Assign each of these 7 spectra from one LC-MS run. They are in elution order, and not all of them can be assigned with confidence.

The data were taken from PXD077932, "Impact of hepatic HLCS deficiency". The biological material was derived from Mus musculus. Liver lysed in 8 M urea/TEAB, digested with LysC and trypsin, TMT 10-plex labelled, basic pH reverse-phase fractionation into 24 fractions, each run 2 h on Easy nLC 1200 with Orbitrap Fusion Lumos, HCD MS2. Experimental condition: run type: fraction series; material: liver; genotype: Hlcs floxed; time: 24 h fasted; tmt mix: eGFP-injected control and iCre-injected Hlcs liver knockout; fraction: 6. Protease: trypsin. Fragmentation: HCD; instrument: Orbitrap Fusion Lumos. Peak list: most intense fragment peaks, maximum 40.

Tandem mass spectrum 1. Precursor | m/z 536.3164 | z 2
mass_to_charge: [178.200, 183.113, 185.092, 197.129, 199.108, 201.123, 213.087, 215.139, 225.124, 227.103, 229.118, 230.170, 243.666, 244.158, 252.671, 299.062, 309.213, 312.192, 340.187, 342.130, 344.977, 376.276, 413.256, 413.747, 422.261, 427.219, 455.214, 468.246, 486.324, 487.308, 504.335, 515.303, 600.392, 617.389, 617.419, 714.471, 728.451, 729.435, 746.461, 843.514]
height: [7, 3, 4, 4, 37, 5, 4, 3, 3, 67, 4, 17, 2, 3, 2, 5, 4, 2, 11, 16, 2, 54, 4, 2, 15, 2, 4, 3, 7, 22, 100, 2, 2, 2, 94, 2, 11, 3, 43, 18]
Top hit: EIPVEQK[+229.1629] (90%)
Species: Mus musculus; Stretches of unproven order: E1-P3, V4-E5
Peaks accounted for: 215.14 a2 | 225.12 b2-H2O | 230.17 whole tag | 312.19 a3 | 340.19 b3 | 376.28 y1 | 486.32 y2-H2O | 487.31 y2-NH3 | 504.34 y2

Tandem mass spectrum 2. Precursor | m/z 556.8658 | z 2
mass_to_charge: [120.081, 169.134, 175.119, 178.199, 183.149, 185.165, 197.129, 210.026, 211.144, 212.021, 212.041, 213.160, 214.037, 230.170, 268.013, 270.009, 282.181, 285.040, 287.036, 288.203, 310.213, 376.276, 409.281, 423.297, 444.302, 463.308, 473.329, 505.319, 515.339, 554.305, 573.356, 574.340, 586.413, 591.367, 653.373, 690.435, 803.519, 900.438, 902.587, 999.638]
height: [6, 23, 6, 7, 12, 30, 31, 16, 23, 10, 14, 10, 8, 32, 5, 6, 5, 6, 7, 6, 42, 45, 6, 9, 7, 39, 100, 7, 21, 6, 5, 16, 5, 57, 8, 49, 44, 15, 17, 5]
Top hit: IPVLVQSK[+229.1629] (99%)
Species: Mus musculus; Stretches of unproven order: none
Peaks accounted for: 169.13 int PV-CO | 183.15 a2 | 185.17 int VL-CO | 197.13 int PV | 211.14 b2 | 213.16 int VL | 230.17 whole tag | 310.21 b3 | 376.28 y1 | 409.28 int PVLV | 423.30 b4 | 463.31 y2 | 573.36 y3-H2O | 574.34 y3-NH3 | 591.37 y3 | 690.44 y4 | 803.52 y5 | 902.59 y6 | 999.64 y7

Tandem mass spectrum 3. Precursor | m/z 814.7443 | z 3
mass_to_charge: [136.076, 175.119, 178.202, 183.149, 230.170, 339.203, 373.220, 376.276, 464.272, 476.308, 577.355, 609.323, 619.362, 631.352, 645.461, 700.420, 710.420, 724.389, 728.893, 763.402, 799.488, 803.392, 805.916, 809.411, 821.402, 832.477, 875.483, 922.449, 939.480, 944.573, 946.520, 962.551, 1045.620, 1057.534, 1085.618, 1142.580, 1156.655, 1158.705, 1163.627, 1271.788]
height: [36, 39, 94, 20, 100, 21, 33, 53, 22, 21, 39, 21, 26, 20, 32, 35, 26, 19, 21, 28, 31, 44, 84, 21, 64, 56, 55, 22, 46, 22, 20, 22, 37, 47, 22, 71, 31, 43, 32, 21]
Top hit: unknown

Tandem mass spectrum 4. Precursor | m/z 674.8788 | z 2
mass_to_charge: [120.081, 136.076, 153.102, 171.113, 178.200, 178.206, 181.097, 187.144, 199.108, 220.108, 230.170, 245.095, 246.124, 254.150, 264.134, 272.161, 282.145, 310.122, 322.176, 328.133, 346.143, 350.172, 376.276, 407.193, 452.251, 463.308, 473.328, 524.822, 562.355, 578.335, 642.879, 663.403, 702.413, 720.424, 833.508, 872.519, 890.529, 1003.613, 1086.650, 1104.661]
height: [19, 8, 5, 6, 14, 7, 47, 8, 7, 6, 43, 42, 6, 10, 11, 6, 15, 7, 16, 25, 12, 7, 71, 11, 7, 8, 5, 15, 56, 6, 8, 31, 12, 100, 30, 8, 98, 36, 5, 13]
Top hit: M[+15.9949]PTLGLGTWK[+229.1629] (95%)
Species: Mus musculus; Stretches of unproven order: M1-P2
Peaks accounted for: 171.11 int LG | 181.10 b2-CH4SO | 199.11 int PT | 230.17 whole tag | 245.10 b2 | 254.15 int TLG-H2O | 272.16 int TLG | 282.15 b3-CH4SO | 328.13 b3-H2O | 346.14 b3 | 376.28 y1 | 452.25 b5-CH4SO | 562.36 y2 | 642.88 p-CH4SO++ | 663.40 y3 | 702.41 y4-H2O | 720.42 y4 | 833.51 y5 | 872.52 y6-H2O | 890.53 y6 | 1003.61 y7 | 1086.65 y8-H2O | 1104.66 y8

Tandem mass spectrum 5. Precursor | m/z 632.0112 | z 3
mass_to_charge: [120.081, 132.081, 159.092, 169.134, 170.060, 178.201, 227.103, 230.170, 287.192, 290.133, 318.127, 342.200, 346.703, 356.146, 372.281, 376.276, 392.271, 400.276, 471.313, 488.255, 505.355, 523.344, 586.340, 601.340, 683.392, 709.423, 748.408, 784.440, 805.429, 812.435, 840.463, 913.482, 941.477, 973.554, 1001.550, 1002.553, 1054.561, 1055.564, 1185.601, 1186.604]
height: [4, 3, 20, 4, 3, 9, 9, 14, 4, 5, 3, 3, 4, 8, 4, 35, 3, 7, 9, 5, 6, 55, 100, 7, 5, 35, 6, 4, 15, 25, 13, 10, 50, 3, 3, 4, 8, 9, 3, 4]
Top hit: [+229.1629]-GIADPEEIMWFK[+229.1629] (99%)
Stretches of unproven order: none
Peaks accounted for: 120.08 F immonium | 159.09 W immonium | 227.10 int PE | 230.17 whole tag | 287.19 b1 | 290.13 int MW-CO | 318.13 int MW | 346.70 y3-NH3++ | 356.15 int PEE | 372.28 a2 | 376.28 y1 | 400.28 b2 | 471.31 b3 | 523.34 y2 | 586.34 b4 | 683.39 b5 | 709.42 y3 | 784.44 a6 | 812.44 b6 | 840.46 y4 | 913.48 a7 | 941.48 b7 | 1054.56 b8 | 1055.56 b8 M+1 | 1185.60 b9 | 1186.60 b9 M+1

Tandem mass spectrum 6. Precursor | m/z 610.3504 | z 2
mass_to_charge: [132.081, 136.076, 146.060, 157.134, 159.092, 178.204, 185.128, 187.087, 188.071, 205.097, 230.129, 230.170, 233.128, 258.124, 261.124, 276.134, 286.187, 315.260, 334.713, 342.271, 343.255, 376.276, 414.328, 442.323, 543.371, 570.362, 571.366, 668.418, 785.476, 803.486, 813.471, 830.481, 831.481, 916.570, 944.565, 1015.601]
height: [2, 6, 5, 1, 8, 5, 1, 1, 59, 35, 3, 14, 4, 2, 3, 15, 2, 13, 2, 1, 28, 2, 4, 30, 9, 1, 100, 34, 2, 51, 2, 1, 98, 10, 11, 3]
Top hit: [+229.1629]-IVEPYIAW (99%)
Species: Mus musculus; Stretches of unproven order: none
Peaks accounted for: 136.08 Y immonium | 157.13 int IA-CO | 159.09 W immonium | 185.13 int IA | 187.09 y1-H2O | 205.10 y1 | 230.17 whole tag | 233.13 int PY-CO | 258.12 y2-H2O | 261.12 int PY | 276.13 y2 | 315.26 a1 | 343.26 b1 | 414.33 a2 | 442.32 b2 | 543.37 a3 | 571.37 b3 | 668.42 b4 | 803.49 a5 | 813.47 b5-H2O | 831.48 b5 | 916.57 a6 | 944.57 b6 | 1015.60 b7

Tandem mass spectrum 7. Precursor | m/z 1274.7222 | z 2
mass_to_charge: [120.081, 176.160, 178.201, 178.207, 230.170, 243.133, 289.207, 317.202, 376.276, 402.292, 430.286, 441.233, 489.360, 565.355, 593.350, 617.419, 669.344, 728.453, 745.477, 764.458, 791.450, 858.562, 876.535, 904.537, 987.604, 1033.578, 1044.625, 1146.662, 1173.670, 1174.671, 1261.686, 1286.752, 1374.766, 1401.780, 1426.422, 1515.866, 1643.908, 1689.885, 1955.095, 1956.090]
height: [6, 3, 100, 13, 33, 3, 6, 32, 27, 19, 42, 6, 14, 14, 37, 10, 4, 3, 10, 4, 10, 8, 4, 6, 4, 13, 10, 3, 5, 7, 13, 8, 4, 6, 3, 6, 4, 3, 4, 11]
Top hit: [+229.1629]-SIYPTLEIDIEGELQQLK[+229.1629] at M+1 (99%)
Species: Mus musculus; Stretches of unproven order: P4-T5
Peaks accounted for: 230.17 whole tag | 243.13 int LE | 289.21 a1 | 317.20 b1 | 376.28 y1 | 402.29 a2 | 430.29 b2 | 441.23 int PTLE | 489.36 y2 | 565.36 a3 | 593.35 b3 | 617.42 y3 | 669.34 int PTLEID | 728.45 y4-NH3 | 745.48 y4 | 791.45 b5 | 858.56 y5 | 876.54 a6 | 904.54 b6 | 987.60 y6 | 1033.58 b7 | 1044.63 y7 | 1146.66 b8 | 1173.67 y8 | 1174.67 y8 M+1 | 1261.69 b9 | 1286.75 y9 | 1374.77 b10 | 1401.78 y10 | 1643.91 y12 | 1689.89 b13 | 1955.10 y15 | 1956.09 y15 M+1